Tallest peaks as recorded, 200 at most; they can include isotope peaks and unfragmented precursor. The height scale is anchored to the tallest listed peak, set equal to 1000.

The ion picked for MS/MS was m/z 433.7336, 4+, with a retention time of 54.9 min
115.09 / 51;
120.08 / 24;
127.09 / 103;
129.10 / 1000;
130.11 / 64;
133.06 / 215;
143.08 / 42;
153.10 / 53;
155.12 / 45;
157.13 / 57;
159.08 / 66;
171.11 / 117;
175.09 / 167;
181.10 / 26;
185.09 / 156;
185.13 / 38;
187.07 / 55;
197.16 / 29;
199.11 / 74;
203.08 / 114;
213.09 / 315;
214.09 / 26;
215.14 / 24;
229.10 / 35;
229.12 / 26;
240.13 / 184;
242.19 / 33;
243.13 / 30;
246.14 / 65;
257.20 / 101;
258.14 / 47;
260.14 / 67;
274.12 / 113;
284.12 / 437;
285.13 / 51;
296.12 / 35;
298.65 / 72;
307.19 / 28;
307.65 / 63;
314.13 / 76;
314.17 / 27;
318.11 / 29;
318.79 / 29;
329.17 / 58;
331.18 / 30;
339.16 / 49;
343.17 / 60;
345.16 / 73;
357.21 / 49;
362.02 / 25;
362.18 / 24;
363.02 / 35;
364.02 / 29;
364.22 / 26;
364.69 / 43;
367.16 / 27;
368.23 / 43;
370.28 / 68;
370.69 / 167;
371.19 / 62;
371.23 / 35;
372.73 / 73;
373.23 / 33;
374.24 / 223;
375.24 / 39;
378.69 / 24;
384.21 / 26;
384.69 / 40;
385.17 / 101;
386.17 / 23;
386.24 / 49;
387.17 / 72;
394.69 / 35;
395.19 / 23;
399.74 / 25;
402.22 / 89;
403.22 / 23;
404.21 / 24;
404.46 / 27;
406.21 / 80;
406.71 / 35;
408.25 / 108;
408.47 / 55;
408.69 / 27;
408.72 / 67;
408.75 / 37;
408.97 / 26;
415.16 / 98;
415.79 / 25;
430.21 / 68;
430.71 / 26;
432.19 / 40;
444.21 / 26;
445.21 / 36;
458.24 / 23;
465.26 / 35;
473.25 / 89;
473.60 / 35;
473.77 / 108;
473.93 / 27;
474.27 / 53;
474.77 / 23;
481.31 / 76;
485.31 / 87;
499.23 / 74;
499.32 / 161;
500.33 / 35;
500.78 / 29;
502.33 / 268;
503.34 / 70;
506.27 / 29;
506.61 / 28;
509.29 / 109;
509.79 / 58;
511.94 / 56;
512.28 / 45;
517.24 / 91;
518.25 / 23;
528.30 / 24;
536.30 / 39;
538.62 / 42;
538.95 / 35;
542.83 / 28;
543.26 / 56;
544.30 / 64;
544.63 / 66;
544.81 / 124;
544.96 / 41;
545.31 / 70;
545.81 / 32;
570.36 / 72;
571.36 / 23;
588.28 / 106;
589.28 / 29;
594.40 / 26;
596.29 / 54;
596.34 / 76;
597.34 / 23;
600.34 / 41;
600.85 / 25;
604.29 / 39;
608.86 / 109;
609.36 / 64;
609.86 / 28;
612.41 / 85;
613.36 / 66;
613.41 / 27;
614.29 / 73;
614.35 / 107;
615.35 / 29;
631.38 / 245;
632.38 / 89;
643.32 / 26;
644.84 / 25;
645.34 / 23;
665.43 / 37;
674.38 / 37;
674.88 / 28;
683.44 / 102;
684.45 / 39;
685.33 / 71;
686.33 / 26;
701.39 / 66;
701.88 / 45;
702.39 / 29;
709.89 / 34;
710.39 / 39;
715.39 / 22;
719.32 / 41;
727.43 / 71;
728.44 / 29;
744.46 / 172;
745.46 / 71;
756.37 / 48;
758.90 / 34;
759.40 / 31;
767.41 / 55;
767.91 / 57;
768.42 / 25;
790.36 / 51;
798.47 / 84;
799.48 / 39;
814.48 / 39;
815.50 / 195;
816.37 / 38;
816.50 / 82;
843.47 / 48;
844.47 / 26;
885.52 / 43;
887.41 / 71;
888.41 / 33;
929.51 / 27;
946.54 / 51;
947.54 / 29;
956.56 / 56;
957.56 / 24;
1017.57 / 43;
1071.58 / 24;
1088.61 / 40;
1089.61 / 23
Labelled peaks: 133.06 = y1+ +N, 246.14 = y2+ +L, 374.24 = y3+ +K, 502.33 = y4+ +K, 631.38 = y5+ +E, 744.46 = y6+ +L, 372.73 = y6++, 815.50 = y7+ +A, 408.25 = y7++, 946.54 = y8+ +M, 473.77 = y8++, 1017.57 = y9+ +A, 509.29 = y9++, 1088.61 = y10+ +A, 544.81 = y10++, 608.86 = y11++ +K, 674.38 = y12++ +M, 709.89 = y13++ +A, 473.60 = y13+++, 767.41 = y14++ +D, 511.94 = y14+++, 384.21 = y14++++, 544.30 = y15+++ +P, 408.47 = y15++++, 199.11 = b2+ +TP, 314.13 = b3+ +D, 385.17 = b4+ +A, 229.12 = y2-NH3+, 357.21 = y3-NH3+, 485.31 = y4-NH3+, 613.36 = y5-H2O+, 614.35 = y5-NH3+, 307.19 = y5-H2O++, 727.43 = y6-NH3+, 364.22 = y6-NH3++, 798.47 = y7-NH3+, 399.74 = y7-NH3++, 929.51 = y8-NH3+, 465.26 = y8-NH3++, 500.78 = y9-NH3++, 1071.58 = y10-NH3+, 536.30 = y10-NH3++, 600.34 = y11-NH3++, 701.39 = y13-NH3++, 758.90 = y14-NH3++, 181.10 = b2-H2O+, 296.12 = b3-H2O+, 367.16 = b4-H2O+, 384.69 = b8-H2O++, 171.11 = a2+, 274.12 = AAM internal, 284.12 = PDA internal, 314.17 = ALE internal, 318.11 = DAM internal, 331.18 = AMK internal, 345.16 = AAMA internal, 368.23 = EKK-H2O internal, 370.28 = KKL internal, 371.23 = LEK internal, 386.24 = EKK internal, 402.22 = AMKA internal, 415.16 = PDAM internal, 445.21 = MALE internal, 499.32 = LEKK internal, 543.26 = PDAMK internal, 614.29 = PDAMKA internal, 285.13 = PDA internal isotope, 373.23 = y6++ isotope, 375.24 = y3+ isotope, 386.17 = b4+ isotope, 403.22 = AMKA internal isotope, 408.72 = y15++++ isotope, 408.97 = y15++++ 2nd isotope, 473.93 = y13+++ isotope, 474.27 = y8++ isotope, 474.77 = y8++ 2nd isotope, 500.33 = LEKK internal isotope, 503.34 = y4+ isotope, 509.79 = y9++ isotope, 512.28 = y14+++ isotope, 544.63 = y15+++ isotope, 544.96 = y15+++ 2nd isotope, 545.31 = y10++ isotope, 545.81 = y10++ 2nd isotope, 600.85 = y11-NH3++ isotope, 609.36 = y11++ isotope, 609.86 = y11++ 2nd isotope, 615.35 = y5-NH3+ isotope, 632.38 = y5+ isotope, 674.88 = y12++ isotope, 701.88 = y13-NH3++ isotope, 702.39 = y13-NH3++ 2nd isotope, 710.39 = y13++ isotope, 728.44 = y6-NH3+ isotope, 745.46 = y6+ isotope, 759.40 = y14-NH3++ isotope, 767.91 = y14++ isotope, 768.42 = y14++ 2nd isotope, 799.48 = y7-NH3+ isotope, 816.50 = y7+ isotope, 947.54 = y8+ isotope, 1089.61 = y10+ isotope
Top hit: TPDAMKAAMALEKKLN
Probability: 99%
Alternative assignments: none close
Modifications: none | Formula: C74H130N20O23S2 | Calculated monoisotopic mass: 1730.9059 Da | Intensity explained: 52% | Protein: Ferritin light chain (FTL, P02792) | Protein's organism: Homo sapiens | Precursor neutral mass: 1730.905 Da

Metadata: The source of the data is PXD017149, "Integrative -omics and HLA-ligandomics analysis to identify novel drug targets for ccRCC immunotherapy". The biological material was derived from Homo sapiens. Recorded for this sample: material: tumor tissue; clinical group: clear cell renal cell carcinoma; extract: HLA class II peptides (Tü39 and L243 immunoprecipitation). Data were acquired on peptides that had not been treated with a protease. Spectra from LTQ Orbitrap, fragmentation method HCD.